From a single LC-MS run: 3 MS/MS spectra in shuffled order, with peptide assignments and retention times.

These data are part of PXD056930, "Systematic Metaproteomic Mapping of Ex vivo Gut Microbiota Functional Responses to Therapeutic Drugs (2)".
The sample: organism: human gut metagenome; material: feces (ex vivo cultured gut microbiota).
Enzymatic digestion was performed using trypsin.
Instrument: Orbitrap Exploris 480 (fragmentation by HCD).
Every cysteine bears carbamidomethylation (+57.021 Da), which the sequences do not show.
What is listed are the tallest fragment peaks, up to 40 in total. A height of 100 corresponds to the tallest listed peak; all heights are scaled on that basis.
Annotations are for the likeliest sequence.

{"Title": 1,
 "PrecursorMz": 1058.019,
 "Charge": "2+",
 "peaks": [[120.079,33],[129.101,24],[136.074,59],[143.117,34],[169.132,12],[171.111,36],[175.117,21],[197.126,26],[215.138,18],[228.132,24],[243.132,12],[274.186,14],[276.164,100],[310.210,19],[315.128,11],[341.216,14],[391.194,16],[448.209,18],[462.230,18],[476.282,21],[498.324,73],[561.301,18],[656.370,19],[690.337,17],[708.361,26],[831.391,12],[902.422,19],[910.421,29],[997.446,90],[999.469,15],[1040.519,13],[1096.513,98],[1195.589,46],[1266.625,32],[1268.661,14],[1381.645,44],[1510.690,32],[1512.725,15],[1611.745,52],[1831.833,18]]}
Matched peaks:
y1 +R	175.117
y2 +T	276.164
y3 +D	391.194
y4 +G	448.209
y5 +L	561.301
y6 +F	708.361
y8 +SD	910.421
y9 +S	997.446
y10 +V	1096.513
y11 +V	1195.589
y12 +A	1266.625
y13 +D	1381.645
y14 +E	1510.690
y15 +T	1611.745
y17 +GY	1831.833
b2 +GI	171.111
b4 +LG	341.216
b8-H2O	831.391
b9-H2O	902.422
a2	143.117
imm(F)	120.079
imm(Y)	136.074
Candidate: GILGYTEDAVVSSDFLGDTR
Est. probability: 0.99
Competing matches: n/a
Eluted at 52.4 min

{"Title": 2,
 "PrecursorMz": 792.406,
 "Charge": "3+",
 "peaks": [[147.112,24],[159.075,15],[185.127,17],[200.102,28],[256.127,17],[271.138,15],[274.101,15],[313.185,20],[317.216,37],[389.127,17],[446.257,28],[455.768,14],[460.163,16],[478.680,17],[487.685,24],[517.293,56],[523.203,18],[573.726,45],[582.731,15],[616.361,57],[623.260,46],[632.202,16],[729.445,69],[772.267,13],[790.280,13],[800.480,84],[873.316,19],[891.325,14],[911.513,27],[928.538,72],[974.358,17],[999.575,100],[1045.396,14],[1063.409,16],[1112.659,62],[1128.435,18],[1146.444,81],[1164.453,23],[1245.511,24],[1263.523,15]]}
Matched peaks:
y1 +K	147.112
y3 +GL	317.216
y4 +E	446.257
y5 +A	517.293
y6 +V	616.361
y7 +I	729.445
y8 +A	800.480
y9 +Q	928.538
y10 +A	999.575
y11 +L	1112.659
b2 +TG	159.075
b3 +D	274.101
b4 +D	389.127
b5 +A	460.163
b9	790.280
b10 +T	891.325
b12 +TA	1063.409
b13 +T	1164.453
b14 +V	1263.523
y9-NH3	911.513
y9-H2O(2+)	455.768
b9-H2O	772.267
b10-H2O	873.316
b11-H2O	974.358
b12-H2O	1045.396
b13-H2O	1146.444
b14-H2O	1245.511
int(LA)	185.127
int(AQ)	200.102
int(AQA)	271.138
int(LAQ)	313.185
Candidate: TGDDAGDGTTTATVLAQAIVAEGLK
Est. probability: 0.99
Competing matches: n/a
Eluted at 55.1 min

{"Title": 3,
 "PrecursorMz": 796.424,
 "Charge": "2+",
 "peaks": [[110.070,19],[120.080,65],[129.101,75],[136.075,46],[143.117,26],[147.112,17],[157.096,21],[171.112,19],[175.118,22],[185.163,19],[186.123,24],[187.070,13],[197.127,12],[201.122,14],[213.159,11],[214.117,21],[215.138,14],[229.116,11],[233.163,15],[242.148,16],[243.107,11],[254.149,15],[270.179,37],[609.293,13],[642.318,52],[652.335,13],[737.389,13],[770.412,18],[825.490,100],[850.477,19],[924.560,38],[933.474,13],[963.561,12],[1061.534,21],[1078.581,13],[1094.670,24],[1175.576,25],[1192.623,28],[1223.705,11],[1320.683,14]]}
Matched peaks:
y1 +R	175.118
y5	609.293
y6 +K	737.389
y7 +L	850.477
y8 +I	963.561
y9 +D	1078.581
y10 +N	1192.623
y11 +Q	1320.683
y11-NH3(2+)	652.335
b3-H2O	254.149
imm(Y)	136.075
Candidate: GTIQNDILKEYAAR
Est. probability: 0.99
Competing matches: n/a
Eluted at 36.8 min